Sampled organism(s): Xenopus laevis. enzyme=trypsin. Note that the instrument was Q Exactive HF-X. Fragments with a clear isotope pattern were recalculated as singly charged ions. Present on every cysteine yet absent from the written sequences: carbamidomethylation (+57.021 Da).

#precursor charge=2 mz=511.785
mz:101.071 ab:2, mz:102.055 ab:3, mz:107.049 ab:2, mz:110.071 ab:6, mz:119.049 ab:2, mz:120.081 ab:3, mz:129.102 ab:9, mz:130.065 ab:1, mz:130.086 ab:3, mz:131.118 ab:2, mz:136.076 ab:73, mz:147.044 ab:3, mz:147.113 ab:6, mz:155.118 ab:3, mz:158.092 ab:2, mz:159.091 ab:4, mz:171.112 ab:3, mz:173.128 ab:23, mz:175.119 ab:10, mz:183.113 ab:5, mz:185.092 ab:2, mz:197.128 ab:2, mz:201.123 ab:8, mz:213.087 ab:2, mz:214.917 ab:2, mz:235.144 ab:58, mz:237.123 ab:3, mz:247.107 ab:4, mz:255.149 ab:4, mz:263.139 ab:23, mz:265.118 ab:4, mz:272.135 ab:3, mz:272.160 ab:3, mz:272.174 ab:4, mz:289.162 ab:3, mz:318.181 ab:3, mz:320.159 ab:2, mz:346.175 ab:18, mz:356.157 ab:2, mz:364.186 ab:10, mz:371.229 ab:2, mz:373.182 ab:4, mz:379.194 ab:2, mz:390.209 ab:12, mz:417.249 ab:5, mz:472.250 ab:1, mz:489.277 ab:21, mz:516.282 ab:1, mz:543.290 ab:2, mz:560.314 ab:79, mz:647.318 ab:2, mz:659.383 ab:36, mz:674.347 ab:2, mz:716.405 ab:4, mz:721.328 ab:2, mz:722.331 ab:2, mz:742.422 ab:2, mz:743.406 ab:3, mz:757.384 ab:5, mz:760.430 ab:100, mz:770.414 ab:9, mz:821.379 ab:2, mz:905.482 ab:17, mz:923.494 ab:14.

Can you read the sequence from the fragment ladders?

The uncharged mass of the precursor at m/z 511.785 (2+) is 1021.555 Da.

The y-ion series, read from the C-terminus, with a start of 19.018 (water plus a proton):
y1 175.119: +156.101 = R
y2 289.162: +114.043 = N
y3 390.209: +101.047 = T
y4 489.277: +99.068 = V
y5 560.314: +71.037 = A
y6 659.383: +99.069 = V
y7 760.430: +101.047 = T
y8 923.494: +163.064 = Y
Final y -> MH+: 99.07 = V

The b ladder begins at 1.007 (a proton) and is read from the N-terminus:
b2 263.139: +262.132 = a gap that may be V + Y (this step gives no order)
b3 364.186: +101.047 = T

Peptide matched to the spectrum: VYTVAVTNR, computed mass 1021.556 Da.

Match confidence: 99%
Peaks accounted for: Y immonium (136.076) | y1-NH3 (158.092) | internal VA (171.112) | internal TV-CO (173.128) | y1 (175.119) | internal TV-H2O (183.113) | internal TV (201.123) | a2 (235.144) | internal YT-CO (237.123) | internal YT-H2O (247.107) | b2 (263.139) | internal YT (265.118) | y2-NH3 (272.135) | internal TVA (272.160) | y2 (289.162) | b3-H2O (346.175) | b3 (364.186) | internal TVAV (371.229) | y3-NH3 (373.182) | y3 (390.209) | y4-NH3 (472.250) | y4 (489.277) | b5-H2O (516.282) | y5-NH3 (543.290) | y5 (560.314) | y6 (659.383) | y7-H2O (742.422) | y7-NH3 (743.406) | y7 (760.430) | y8-H2O (905.482) | y8 (923.494)